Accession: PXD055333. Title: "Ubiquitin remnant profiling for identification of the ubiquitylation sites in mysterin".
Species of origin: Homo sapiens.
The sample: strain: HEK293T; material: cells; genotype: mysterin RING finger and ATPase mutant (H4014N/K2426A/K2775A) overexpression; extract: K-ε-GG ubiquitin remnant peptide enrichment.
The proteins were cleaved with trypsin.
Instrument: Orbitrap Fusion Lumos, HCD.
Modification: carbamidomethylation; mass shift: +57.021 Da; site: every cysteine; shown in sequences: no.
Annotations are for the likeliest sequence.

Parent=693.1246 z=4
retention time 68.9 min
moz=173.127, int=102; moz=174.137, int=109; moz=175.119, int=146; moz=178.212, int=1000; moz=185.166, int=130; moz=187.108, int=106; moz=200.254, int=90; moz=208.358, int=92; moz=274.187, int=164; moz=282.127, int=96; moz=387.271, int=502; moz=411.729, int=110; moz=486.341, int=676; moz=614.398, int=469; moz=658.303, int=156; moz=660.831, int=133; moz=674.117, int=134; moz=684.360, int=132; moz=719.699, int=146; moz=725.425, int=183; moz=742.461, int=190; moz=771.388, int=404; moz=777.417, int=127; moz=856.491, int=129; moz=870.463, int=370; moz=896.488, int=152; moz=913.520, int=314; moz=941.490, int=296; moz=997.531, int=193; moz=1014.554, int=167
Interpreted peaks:
y1	175.119
y2	274.187
y3	387.271
y4	486.341
y5	614.398
y6	742.461
y7	856.491
y8	913.520
b6	658.303
b7	771.388
b8	870.463
b9	941.490
b13++	777.417
y6-NH3	725.425
y8-NH3	896.488
y9-NH3	997.531
a2	187.108
Hits:
1) DVEKGELVAK[GG]EIQTTTGNQQVLVR, probability 99%
Molecular formula: C117H201N35O42; Calculated monoisotopic mass: 2768.4668 Da; Error: +0.9 ppm; Matched intensity: 65%; Bonds covered: 13 of 23; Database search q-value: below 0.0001; Organism: Homo sapiens; Observed mass: 2768.469 Da; Residues the ladder does not order: D1-E6, K10-Q13